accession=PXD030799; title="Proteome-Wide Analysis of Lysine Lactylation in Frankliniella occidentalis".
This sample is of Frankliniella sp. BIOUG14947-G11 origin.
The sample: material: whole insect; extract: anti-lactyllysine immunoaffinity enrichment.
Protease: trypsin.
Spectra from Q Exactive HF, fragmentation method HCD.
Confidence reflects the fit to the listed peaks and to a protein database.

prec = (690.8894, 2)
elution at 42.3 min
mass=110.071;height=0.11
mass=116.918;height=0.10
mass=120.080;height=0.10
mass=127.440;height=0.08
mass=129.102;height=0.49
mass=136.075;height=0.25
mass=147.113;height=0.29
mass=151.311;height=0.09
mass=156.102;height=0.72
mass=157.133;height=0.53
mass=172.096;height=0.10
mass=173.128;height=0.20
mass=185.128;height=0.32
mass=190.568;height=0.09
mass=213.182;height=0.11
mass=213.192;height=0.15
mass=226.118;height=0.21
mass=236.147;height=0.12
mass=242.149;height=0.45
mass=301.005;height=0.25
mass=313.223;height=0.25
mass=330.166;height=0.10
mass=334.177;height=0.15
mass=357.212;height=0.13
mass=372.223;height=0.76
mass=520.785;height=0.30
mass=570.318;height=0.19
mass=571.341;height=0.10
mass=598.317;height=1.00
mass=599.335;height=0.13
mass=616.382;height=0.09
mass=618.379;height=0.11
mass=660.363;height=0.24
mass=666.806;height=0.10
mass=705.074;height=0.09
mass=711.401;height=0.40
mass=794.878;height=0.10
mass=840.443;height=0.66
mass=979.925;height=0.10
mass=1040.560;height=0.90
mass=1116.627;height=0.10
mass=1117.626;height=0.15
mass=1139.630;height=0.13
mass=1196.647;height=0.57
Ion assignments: 147.113 y1; 372.223 y3; 598.317 y5; 711.401 y6; 840.443 y7; 1040.560 y8; 520.785 y8^2; 1139.630 y9; 570.318 y9^2; 1196.647 y10; 185.128 b2; 242.149 b3; 129.102 y1-18; 157.133 a2; 226.118 int PQ; 330.166 int K[Lactyl]E; 357.212 int GVK[Lactyl]
Possible sequences:
* ALGVK[Lactyl]ELPEPQK [fairly high]
Mods: lactylation on K5; Molecular formula: C62H105N15O20; Calculated monoisotopic mass: 1379.7660 Da; Intensity explained: 64%